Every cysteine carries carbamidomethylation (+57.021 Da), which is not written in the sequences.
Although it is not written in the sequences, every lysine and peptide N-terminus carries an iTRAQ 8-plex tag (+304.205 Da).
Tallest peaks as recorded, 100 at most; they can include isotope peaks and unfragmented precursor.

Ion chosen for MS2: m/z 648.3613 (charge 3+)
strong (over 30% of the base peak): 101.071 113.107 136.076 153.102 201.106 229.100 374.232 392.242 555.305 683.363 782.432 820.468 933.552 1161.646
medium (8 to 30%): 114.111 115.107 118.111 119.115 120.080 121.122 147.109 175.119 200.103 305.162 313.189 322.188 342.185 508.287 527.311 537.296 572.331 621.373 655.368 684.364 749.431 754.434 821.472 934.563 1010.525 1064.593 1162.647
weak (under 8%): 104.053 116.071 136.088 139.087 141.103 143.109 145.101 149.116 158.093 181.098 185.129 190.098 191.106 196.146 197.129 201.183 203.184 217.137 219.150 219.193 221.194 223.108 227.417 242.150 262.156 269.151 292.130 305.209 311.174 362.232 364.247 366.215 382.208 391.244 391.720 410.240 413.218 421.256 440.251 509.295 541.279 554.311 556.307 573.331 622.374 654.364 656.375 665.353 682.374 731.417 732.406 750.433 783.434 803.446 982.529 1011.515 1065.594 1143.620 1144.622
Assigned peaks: 101.07 -> Q immonium | 104.05 -> M immonium | 113.11 -> reporter | 114.11 -> reporter | 115.11 -> reporter | 118.11 -> reporter | 119.12 -> reporter | 121.12 -> reporter | 136.08 -> Y immonium | 158.09 -> y1-17 | 175.12 -> y1 | 185.13 -> internal-LA | 197.13 -> internal-VP | 200.10 -> internal-AQ | 201.11 -> internal-PM-28 | 229.10 -> internal-PM | 242.15 -> internal-QL | 292.13 -> internal-YQ | 305.16 -> y2-17 | 313.19 -> internal-LAQ | 322.19 -> y2 | 342.19 -> internal-PML | 364.25 -> a1 | 366.22 -> y6-18^2+ | 392.24 -> b1 | 413.22 -> internal-PMLA | 421.26 -> y3 | 508.29 -> y4 | 509.30 -> y4 13C | 527.31 -> a2 | 537.30 -> b2-18 | 541.28 -> internal-PMLAQ | 555.31 -> b2 | 556.31 -> b2 13C | 621.37 -> y5 | 622.37 -> y5 13C | 654.36 -> internal-PMLAQL | 655.37 -> a3 | 656.38 -> a3 13C | 665.35 -> b3-18 | 683.36 -> b3 | 684.36 -> b3 13C | 731.42 -> y6-18 | 732.41 -> y6-17 | 749.43 -> y6 | 750.43 -> y6 13C | 782.43 -> b4 | 783.43 -> b4 13C | 803.45 -> y7-17 | 820.47 -> y7 | 821.47 -> y7 13C | 933.55 -> y8 | 934.56 -> y8 13C | 982.53 -> a6 | 1010.53 -> b6 | 1064.59 -> y9 | 1065.59 -> y9 13C | 1161.65 -> y10 | 1162.65 -> y10 13C
Likeliest peptide: SYQVPMLAQLSVFR
Match confidence: high, 99%
Calculated mass: 1942.0653 Da
Share of listed intensity explained: 80%
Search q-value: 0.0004
Stretches of unproven order: none

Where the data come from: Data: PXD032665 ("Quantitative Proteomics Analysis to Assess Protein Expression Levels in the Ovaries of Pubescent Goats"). The sample is from Capra hircus. Sample conditions: strain: Anhui white goat; material: ovary; itraq mix: prepubertal and pubertal ovaries. Peptides were generated by digestion with trypsin. The mass spectrometer used for acquisition was Q Exactive HF.